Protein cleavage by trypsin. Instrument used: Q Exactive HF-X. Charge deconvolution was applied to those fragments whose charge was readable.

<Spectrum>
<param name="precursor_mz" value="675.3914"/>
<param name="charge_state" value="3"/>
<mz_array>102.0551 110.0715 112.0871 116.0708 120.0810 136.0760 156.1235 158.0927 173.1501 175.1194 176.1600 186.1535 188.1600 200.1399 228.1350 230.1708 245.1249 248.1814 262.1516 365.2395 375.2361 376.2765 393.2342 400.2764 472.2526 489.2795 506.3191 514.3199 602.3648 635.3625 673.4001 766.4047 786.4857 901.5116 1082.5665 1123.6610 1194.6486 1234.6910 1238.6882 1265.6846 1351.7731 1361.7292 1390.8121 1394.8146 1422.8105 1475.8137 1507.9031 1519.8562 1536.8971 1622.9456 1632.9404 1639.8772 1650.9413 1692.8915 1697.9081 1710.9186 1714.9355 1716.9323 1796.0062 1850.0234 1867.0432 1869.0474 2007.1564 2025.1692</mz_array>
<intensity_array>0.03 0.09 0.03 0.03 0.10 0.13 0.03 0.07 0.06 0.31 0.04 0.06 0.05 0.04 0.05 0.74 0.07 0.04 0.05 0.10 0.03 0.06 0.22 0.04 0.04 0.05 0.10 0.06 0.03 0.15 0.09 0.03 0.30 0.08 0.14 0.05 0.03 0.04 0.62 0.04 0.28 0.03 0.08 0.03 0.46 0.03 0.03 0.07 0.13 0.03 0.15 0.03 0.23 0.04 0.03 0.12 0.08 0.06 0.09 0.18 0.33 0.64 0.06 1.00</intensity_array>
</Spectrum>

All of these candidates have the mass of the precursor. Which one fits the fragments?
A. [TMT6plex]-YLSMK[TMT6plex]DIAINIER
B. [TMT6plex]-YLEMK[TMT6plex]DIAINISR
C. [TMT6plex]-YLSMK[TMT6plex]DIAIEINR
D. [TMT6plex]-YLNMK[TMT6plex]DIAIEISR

Answer: B ([TMT6plex]-YLEMK[TMT6plex]DIAINISR). b and y ion matches: 4 for A, 16 for B, 5 for C and 6 for D.

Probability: 0.99
What each peak is: E immonium = 102.0551, R-NH3 immonium = 112.0871, Y immonium = 136.0760, y1-NH3 = 158.0927, y1 = 175.1194, internal IN-CO = 200.1399, internal IN = 228.1350, intact tag = 230.1708, y2-NH3 = 245.1249, y2 = 262.1516, a1 = 365.2395, y3 = 375.2361, b1 = 393.2342, y4-NH3 = 472.2526, y4 = 489.2795, b2 = 506.3191, y5 = 602.3648, b3 = 635.3625, y6 = 673.4001, b4 = 766.4047, y7 = 786.4857, y8 = 901.5116, b5 = 1123.6610, b6 = 1238.6882, b7 = 1351.7731, a8 = 1394.8146, b8 = 1422.8105